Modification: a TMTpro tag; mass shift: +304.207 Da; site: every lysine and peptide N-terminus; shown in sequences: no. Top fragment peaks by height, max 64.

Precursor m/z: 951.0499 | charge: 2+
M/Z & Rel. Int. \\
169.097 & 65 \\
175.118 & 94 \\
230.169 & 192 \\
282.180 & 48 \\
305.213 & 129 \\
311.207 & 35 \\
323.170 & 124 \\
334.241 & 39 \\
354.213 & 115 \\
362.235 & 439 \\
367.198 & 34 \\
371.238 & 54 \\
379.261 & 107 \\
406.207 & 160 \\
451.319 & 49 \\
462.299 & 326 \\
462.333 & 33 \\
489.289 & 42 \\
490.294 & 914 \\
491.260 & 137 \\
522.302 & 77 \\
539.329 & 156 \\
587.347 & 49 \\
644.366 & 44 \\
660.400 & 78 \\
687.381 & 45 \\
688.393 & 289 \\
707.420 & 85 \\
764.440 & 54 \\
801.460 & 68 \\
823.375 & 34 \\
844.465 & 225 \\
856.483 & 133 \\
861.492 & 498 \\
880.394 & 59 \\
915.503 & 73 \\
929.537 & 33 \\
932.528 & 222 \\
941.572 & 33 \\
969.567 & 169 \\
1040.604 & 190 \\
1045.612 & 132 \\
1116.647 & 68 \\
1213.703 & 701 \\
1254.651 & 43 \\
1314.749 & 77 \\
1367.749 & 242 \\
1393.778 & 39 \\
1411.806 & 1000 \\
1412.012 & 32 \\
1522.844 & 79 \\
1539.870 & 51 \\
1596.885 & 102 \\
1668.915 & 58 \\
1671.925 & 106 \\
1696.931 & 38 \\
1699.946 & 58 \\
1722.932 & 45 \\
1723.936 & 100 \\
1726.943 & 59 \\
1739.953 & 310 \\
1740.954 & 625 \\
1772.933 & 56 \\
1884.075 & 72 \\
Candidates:
#1 GQPTPALAPGPAPAPVR (prob. 99%)
Molecular formula: C80[13C]7H142N22[15N]2O23; Calculated monoisotopic mass: 1900.0855 Da; Intensity explained: 71%; Bonds covered: 13 of 16; Organism: Mus musculus; Residues the ladder does not order: P11-A12, P13-A14, P15-V16
Labelled peaks: PA internal (169.10) | y1 (175.12) | PAL internal (282.18) | whole tag (305.21) | APGP internal (323.17) | a1 (334.24) | y3-NH3 (354.21) | b1 (362.24) | PTPA internal (367.20) | y3 (371.24) | a2 (462.30) | b2 (490.29) | PGPAPA internal (491.26) | y5-NH3 (522.30) | y5 (539.33) | b3 (587.35) | a4 (660.40) | b4 (688.39) | y7 (707.42) | y8 (764.44) | y9-NH3 (844.47) | b6 (856.48) | y9 (861.49) | y10-NH3 (915.50) | y10 (932.53) | a7 (941.57) | b7 (969.57) | b8 (1040.60) | y11 (1045.61) | y12 (1116.65) | y13 (1213.70) | y14 (1314.75) | y15 (1411.81) | y16-NH3 (1522.84) | y16 (1539.87)

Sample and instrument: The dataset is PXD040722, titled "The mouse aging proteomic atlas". Origin (species): Mus musculus. Sample details: strain: C57BL/6J; genotype: wild type; mixed in run: ages 6, 15, 24 and 30 months. Proteolysis was carried out with trypsin. Mass spectrometer used: Orbitrap Fusion Lumos.